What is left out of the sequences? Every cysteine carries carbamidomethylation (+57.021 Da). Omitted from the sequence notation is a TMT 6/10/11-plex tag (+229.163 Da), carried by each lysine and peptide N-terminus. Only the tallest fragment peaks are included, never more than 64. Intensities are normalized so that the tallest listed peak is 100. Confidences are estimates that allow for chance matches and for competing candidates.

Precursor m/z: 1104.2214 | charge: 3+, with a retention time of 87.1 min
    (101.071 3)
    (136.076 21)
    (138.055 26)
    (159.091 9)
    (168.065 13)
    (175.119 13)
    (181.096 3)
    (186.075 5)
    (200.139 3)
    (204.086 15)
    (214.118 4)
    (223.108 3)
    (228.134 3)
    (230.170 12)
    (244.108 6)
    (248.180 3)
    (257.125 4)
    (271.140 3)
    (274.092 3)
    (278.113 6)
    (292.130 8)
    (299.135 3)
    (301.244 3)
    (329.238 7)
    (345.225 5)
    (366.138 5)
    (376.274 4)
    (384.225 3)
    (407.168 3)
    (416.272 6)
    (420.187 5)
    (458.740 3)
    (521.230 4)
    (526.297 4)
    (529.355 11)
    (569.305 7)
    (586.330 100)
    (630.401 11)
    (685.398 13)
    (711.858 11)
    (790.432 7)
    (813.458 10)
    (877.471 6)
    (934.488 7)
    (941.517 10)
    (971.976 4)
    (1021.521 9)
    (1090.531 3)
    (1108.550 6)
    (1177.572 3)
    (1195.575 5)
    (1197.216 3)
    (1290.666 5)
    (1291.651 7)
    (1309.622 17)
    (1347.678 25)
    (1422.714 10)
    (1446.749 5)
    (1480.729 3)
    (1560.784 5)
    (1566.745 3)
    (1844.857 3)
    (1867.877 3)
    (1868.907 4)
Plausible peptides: {"VSITCSGSSSNIGRDNVGWYQQVPGSGLR": "secure, 99%"}
Modified residues: only the fixed ones | Theoretical neutral mass: 3309.6363 Da | Bond coverage: 22 of 28 | From protein: Immunoglobulin light chain, lambda gene cluster (IGL@, Q1RMN8) | Position in protein: 37-65 | Organism: Bos taurus | Stretches of unproven order: G13-D15, W19-Y20, P24-S26, G27-L28
Explained peaks:
    (101.071 3) imm Q
    (136.076 21) imm Y
    (138.055 26) ?
    (159.091 9) imm W
    (168.065 13) ?
    (175.119 13) y1
    (181.096 3) ?
    (186.075 5) ?
    (200.139 3) int(NI-CO)
    (204.086 15) ?
    (214.118 4) int(NV)
    (223.108 3) ?
    (228.134 3) int(NI)
    (230.170 12) cleaved tag
    (244.108 6) int(GW)
    (248.180 3) ?
    (257.125 4) int(QQ)
    (271.140 3) int(NVG)
    (274.092 3) ?
    (278.113 6) ?
    (292.130 8) int(YQ)
    (299.135 3) int(PGSG)
    (301.244 3) a1
    (329.238 7) b1
    (345.225 5) y3
    (366.138 5) ?
    (376.274 4) ?
    (384.225 3) ?
    (407.168 3) int(GWY)
    (416.272 6) b2
    (420.187 5) int(YQQ)
    (458.740 3) ?
    (521.230 4) ?
    (526.297 4) ?
    (529.355 11) b3
    (569.305 7) y6-NH3
    (586.330 100) y6
    (630.401 11) b4
    (685.398 13) y7
    (711.858 11) ?
    (790.432 7) b5
    (813.458 10) y8
    (877.471 6) b6
    (934.488 7) b7
    (941.517 10) y9
    (971.976 4) ?
    (1021.521 9) b8
    (1090.531 3) b9-H2O
    (1108.550 6) b9
    (1177.572 3) b10-H2O
    (1195.575 5) b10
    (1197.216 3) ?
    (1290.666 5) y11
    (1291.651 7) ?
    (1309.622 17) b11
    (1347.678 25) y12
    (1422.714 10) b12
    (1446.749 5) y13
    (1480.729 3) ?
    (1560.784 5) y14
    (1566.745 3) ?
    (1844.857 3) ?
    (1867.877 3) ?
    (1868.907 4) ?

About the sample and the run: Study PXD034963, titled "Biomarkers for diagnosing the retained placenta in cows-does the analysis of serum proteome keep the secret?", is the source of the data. Species of origin: Bos taurus. Sample details: material: serum; time: 12-24 h after calving; mixed groups: retained placenta and physiologic puerperium samples plus pooled internal standard. The proteins were cleaved with trypsin. Data acquired on Q Exactive.